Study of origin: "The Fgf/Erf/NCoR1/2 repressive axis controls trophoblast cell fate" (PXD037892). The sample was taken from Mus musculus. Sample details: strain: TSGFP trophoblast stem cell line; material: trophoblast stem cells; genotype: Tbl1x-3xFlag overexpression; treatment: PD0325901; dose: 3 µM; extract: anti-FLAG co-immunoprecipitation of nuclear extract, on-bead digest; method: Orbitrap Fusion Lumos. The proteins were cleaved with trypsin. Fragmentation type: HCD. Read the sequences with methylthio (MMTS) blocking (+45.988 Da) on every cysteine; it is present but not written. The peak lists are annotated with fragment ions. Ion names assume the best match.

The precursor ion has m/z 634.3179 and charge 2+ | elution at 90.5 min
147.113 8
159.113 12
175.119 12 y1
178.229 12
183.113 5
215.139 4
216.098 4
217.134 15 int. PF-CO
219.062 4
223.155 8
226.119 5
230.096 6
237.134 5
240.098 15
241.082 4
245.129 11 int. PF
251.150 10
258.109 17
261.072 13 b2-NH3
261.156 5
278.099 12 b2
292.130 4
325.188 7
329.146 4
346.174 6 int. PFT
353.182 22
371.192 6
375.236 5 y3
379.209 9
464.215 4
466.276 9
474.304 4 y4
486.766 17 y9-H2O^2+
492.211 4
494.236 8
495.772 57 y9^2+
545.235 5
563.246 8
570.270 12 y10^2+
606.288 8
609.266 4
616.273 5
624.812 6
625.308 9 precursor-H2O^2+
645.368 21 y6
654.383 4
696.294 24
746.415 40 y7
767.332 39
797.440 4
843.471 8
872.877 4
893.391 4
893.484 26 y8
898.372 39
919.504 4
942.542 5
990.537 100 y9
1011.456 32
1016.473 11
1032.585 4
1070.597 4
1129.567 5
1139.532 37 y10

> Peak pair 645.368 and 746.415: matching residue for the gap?
The separation is 101.047, consistent with threonine (T) at residue mass 101.048.

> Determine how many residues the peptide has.
11 residues long.

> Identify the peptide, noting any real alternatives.
- KCPFTGNVSIR 0.99